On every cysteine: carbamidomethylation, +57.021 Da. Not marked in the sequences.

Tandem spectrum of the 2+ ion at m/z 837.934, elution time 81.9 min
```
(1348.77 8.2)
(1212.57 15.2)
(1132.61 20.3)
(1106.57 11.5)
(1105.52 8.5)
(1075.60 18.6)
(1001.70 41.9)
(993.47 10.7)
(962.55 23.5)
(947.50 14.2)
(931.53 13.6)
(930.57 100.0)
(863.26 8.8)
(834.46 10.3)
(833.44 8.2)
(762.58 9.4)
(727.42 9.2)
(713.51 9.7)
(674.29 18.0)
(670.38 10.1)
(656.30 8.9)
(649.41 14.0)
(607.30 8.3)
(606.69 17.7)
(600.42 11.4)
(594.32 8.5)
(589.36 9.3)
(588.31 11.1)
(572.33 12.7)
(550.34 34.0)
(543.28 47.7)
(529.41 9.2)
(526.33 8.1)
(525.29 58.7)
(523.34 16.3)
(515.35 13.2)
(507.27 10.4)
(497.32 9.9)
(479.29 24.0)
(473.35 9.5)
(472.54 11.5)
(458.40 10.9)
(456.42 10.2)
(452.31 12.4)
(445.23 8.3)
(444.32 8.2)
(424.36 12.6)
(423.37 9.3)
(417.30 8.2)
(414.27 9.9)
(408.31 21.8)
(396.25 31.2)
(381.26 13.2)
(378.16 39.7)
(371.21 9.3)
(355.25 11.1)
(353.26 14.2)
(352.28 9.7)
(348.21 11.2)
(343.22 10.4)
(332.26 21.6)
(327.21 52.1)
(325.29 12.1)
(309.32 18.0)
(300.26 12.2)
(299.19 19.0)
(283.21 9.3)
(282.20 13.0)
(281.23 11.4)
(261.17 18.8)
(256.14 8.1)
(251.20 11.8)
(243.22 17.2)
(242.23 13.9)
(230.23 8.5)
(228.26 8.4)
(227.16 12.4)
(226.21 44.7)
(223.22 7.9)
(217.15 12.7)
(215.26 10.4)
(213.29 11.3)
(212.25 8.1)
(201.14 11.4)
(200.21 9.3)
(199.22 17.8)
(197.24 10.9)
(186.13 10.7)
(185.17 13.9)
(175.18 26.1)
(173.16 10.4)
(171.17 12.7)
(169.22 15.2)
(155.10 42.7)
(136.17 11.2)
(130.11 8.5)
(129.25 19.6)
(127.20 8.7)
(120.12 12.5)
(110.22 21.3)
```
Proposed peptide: [Delta:H(2)C(2)]-AGATSEMAPALVAAFGGK
Confidence in the match: highly likely
Close rivals: -
PTMs: an acetaldehyde adduct on the N-terminus
Intensity explained: 45%
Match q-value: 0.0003
Ion assignments:
Imm-F: 120.12
a2: 127.20
b2: 155.10
b3: 226.21
y3-H2O: 243.22
y3: 261.17
a4: 299.19
b4: 327.21
b5-H2O: 396.25
y4: 408.31
b5: 414.27
y9^2: 417.30
y5: 479.29
a6: 515.35
b6-H2O: 525.29
b6-H2O M+1: 526.33
b6: 543.28
y6: 550.34
y7: 649.41
b7-H2O: 656.30
b7: 674.29
b8-H2O: 727.42
y8: 762.58
y9: 833.44
y10: 930.57
y10 M+1: 931.53
y11: 1001.70
y12: 1132.61
y14: 1348.77

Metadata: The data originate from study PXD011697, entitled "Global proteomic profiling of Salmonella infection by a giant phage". Sampled organism(s): Salmonella phage SPN3US. Sample details: material: cells; medium: M9CA medium with glucose. Enzymatic digestion was performed using trypsin. Mass spectrometer used: Orbitrap Fusion Lumos. Fragment masses are of low resolution, good to about 0.5 m/z.